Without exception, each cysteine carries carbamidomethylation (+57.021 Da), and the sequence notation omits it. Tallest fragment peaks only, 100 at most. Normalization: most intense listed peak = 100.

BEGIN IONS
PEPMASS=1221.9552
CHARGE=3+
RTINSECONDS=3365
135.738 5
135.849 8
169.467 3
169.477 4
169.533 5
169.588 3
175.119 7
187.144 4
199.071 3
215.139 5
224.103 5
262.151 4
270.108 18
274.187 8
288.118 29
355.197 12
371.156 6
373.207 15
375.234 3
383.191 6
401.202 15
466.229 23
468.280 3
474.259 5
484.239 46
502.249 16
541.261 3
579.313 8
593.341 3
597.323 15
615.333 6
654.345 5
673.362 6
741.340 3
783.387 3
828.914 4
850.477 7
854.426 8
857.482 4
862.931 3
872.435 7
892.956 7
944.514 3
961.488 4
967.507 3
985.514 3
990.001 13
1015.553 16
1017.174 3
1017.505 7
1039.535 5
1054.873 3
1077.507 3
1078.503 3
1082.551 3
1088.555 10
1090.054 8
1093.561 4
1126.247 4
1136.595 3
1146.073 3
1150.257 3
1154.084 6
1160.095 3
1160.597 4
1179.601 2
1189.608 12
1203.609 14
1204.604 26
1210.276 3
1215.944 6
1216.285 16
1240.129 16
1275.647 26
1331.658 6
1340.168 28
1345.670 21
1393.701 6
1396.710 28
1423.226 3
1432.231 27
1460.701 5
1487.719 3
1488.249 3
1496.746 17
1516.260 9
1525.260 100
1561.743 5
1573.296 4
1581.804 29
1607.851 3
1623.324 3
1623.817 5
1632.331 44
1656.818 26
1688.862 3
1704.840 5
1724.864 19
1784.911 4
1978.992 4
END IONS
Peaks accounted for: y1 = 175.12; y2 = 274.19; y6 = 673.36; y8 = 857.48; y9 = 944.51; y10 = 1015.55; y13 = 1345.67; y14 = 1460.70; y16 = 1656.82; y16^2+ = 828.91; y17 = 1784.91; y17^2+ = 892.96; y18^2+ = 961.49; y19 = 1978.99; y19^2+ = 990.00; y20^2+ = 1039.54; y21^2+ = 1090.05; y22^2+ = 1154.08; y23^2+ = 1189.61; y24^2+ = 1240.13; y25^2+ = 1275.65; y26^2+ = 1340.17; y27^2+ = 1396.71; y28^2+ = 1432.23; y29^2+ = 1496.75; y30^2+ = 1525.26; y31^2+ = 1581.80; y32^2+ = 1632.33; y33^2+ = 1688.86; y33^3+ = 1126.25; b3 = 288.12; b4 = 401.20; b5 = 502.25; b6 = 615.33; b9 = 872.44; b10 = 985.51; b23^2+ = 1160.10; y26-17^2+ = 1331.66; y28-18^2+ = 1423.23; y29-17^2+ = 1488.25; y30-18^2+ = 1516.26; y31-17^2+ = 1573.30; y32-18^2+ = 1623.32; y32-17^2+ = 1623.82; b2-18 = 199.07; b3-18 = 270.11; b4-18 = 383.19; b5-18 = 484.24; b6-18 = 597.32; b7-18 = 654.35; b8-18 = 783.39; b9-18 = 854.43; b10-18 = 967.51; b18-18 = 1724.86; a4 = 373.21; precursor-18^3+ = 1215.94; precursor-17^3+ = 1216.29; internal IT-28 = 187.14; internal IT = 215.14; b23^2+ isotope = 1160.60
Call: ESAITIGEALEATAQTVGHKPVDQSDASAIQAAEVR
Estimated probability: 99%
Runners-up: none
Chemical formula: C154H255N45O58 | Precursor mass error: +1.4 ppm | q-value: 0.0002 | Protein: SMP domain-containing protein (PM24, I1LE41) | Location: 128-163 | Precursor neutral mass: 3662.844 Da | Residues whose order the peaks leave open: E1-A3, P21-V22, Q24-D26, A29-I30, Q31-E34

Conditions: Recorded for this sample: organism: Glycine max; material: soybean protein isolate; extract: alkaline extraction, acid precipitation, soluble at pH 7.2, ultrafiltration 3 kDa. Protein digestion was performed with trypsin. Setup: Orbitrap Exploris 480, HCD.